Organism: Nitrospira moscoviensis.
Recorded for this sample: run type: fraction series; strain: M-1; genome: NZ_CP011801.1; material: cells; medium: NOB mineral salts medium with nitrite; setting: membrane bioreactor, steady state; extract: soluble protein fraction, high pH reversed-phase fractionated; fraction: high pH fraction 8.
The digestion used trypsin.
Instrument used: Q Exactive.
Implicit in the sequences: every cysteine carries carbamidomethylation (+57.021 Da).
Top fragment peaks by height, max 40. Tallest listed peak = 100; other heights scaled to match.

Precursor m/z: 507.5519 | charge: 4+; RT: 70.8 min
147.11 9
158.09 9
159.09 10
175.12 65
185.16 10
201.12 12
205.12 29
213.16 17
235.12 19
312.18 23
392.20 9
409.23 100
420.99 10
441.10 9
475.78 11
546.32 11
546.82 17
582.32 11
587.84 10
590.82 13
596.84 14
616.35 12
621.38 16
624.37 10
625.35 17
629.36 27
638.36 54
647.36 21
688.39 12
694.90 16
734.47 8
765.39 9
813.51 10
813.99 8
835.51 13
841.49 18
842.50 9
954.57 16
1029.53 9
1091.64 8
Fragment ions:
409.23 → y3
175.12 → y1
638.36 → b11-H2O++
205.12 → y3++
312.18 → y2
647.36 → b11++
235.12 → internal PH
213.16 → internal IV
954.57 → b8
694.90 → b12-H2O++
621.38 → y5
596.84 → b10++
835.51 → y7
546.32 → b9++
185.16 → internal IV-CO
587.84 → b10-H2O++
392.20 → y3-NH3
158.09 → y1-NH3
734.47 → y6
1091.64 → b9
First choice: IPIRDIVFHTTLLVPHR
ID confidence: firm, 99%
PTMs: none; Share of listed intensity explained: 66%; Protein: Antitoxin SocA-like Panacea domain-containing protein (NITMOv2_0917, A0A0K2G8Q2); Location: 148-164; Species: Nitrospira moscoviensis; Order not fixed by the main ion series: I1-F8, L13-V14